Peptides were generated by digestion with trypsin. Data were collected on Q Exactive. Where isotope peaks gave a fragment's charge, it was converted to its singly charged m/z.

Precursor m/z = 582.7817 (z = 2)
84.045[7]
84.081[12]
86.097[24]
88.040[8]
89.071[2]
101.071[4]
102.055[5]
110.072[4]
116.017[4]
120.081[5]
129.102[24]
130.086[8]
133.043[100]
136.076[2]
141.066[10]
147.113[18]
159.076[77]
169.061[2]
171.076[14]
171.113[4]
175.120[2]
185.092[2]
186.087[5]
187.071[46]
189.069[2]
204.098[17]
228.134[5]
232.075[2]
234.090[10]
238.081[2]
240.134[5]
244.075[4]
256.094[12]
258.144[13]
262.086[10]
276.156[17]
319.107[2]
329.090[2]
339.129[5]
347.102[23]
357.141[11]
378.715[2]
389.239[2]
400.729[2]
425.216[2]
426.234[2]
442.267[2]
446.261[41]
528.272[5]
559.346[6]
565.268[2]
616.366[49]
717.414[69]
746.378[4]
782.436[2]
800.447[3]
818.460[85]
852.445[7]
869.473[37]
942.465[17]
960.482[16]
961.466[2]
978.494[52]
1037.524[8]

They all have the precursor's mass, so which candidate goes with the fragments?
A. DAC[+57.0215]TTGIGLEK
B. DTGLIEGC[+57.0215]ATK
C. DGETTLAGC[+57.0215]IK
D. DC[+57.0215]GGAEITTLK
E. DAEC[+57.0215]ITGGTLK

Answer: A

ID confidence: very strong
Identified fragments: imm E-H2O = 84.045, imm K-NH3 = 84.081, imm L/I = 86.097, a1 = 88.040, imm E = 102.055, y1-H2O = 129.102, y1-NH3 = 130.086, imm C(cam) = 133.043, y1 = 147.113, a2 = 159.076, b2-H2O = 169.061, int GI = 171.113, b2 = 187.071, int GIG = 228.134, int AC[+57.0215] = 232.075, int C[+57.0215]T-CO = 234.090, int C[+57.0215]T-H2O = 244.075, y2-H2O = 258.144, int C[+57.0215]T = 262.086, y2 = 276.156, a3 = 319.107, b3-H2O = 329.090, b3 = 347.102, y3 = 389.239, y8-H2O(2+) = 400.729, y4 = 446.261, y5 = 559.346, y6 = 616.366, y7 = 717.414, y8-H2O = 800.447, y8 = 818.460, y9-H2O = 960.482, y9-NH3 = 961.466, y9 = 978.494